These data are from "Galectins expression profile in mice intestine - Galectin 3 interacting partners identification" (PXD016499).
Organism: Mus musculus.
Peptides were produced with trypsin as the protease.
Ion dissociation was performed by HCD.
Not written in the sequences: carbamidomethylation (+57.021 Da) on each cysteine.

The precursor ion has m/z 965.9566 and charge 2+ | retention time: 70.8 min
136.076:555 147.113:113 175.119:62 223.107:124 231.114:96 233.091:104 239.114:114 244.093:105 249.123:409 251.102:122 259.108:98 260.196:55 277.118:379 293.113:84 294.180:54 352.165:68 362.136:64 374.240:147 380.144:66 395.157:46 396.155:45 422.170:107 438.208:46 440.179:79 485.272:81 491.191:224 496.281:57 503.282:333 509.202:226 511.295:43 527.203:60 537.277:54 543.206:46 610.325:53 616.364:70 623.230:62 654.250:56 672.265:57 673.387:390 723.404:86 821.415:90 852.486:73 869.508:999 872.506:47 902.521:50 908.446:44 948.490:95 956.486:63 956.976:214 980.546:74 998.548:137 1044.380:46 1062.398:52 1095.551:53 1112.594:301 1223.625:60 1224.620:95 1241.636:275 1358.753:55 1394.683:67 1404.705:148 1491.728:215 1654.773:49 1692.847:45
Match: EFYSYENEPVGIENLK 0.99
Elemental formula: C88H127N19O30 | Error: -0.5 ppm | Matched intensity: 74% | Bond coverage: 13 of 15 | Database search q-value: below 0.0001 | From protein: Microsomal triglyceride transfer protein large subunit (Mttp, O08601) | Protein positions: 134-149 | Neutral mass: 1929.899 Da | Stretches of unproven order: E1-F2, P9-V10
Fragment matches: immonium Y at 136.076 | y1 at 147.113 | internal-YS-CO at 223.107 | internal-YS-H2O at 233.091 | internal-EN at 244.093 | a2 at 249.123 | internal-YS at 251.102 | b2-H2O at 259.108 | y2 at 260.196 | b2 at 277.118 | internal-YE at 293.113 | internal-SYE-H2O at 362.136 | y3 at 374.240 | internal-SYE at 380.144 | b3-H2O at 422.170 | b3 at 440.179 | y4-H2O at 485.272 | y4 at 503.282 | b4-H2O at 509.202 | internal-YSYE at 543.206 | y5 at 616.364 | b5-H2O at 672.265 | y6 at 673.387 | y8-NH3 at 852.486 | y8 at 869.508 | y9-H2O at 980.546 | y9 at 998.548 | b8 at 1062.398 | y10 at 1112.594 | y11-H2O at 1223.625 | y11-NH3 at 1224.620 | y11 at 1241.636 | y12 at 1404.705 | y13 at 1491.728